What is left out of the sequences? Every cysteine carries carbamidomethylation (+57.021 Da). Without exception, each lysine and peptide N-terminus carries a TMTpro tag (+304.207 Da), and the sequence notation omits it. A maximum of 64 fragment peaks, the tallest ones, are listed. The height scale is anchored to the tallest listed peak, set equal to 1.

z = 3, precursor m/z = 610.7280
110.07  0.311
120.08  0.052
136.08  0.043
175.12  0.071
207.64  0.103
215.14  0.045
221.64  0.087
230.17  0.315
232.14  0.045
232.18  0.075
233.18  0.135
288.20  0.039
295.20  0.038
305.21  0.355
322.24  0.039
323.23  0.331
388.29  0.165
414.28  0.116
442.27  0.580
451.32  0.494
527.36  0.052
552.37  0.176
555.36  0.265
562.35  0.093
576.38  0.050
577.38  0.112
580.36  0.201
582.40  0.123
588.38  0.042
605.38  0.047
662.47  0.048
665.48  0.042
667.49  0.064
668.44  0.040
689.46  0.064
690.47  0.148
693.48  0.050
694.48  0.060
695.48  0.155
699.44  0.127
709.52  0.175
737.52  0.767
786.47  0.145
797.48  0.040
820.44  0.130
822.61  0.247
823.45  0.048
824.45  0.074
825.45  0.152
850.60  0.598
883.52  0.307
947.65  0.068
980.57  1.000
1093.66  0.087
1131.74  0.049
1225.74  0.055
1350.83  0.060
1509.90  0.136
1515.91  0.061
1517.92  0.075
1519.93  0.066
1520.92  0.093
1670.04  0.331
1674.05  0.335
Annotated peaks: 980.57 = y6; 737.52 = b1; 850.60 = b2; 451.32 = y1; 305.21 = whole tag; 883.52 = y5; 822.61 = a2; 552.37 = y2; 709.52 = a1; 786.47 = y4; 699.44 = y3; 1093.66 = y7; 947.65 = b3; 120.08 = imm. F; 1131.74 = b5
Putative peptide: KLPPSFTK - 99%
Modifications: only the fixed ones
Precursor mass error: +1.4 ppm
Share of listed intensity explained: 44%
Bonds covered: 7 of 7
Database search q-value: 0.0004
Protein: Titin (TTN, A0A9F5I8Y1)
Protein positions: 6664-6671
Organism: Python bivittatus
Measured neutral mass: 1829.162 Da
Residues the ladder does not order: none

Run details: This sample is of Python bivittatus origin. Proteolytic enzyme: trypsin. Spectra from Q Exactive HF-X. Charge deconvolution was applied to those fragments whose charge was readable.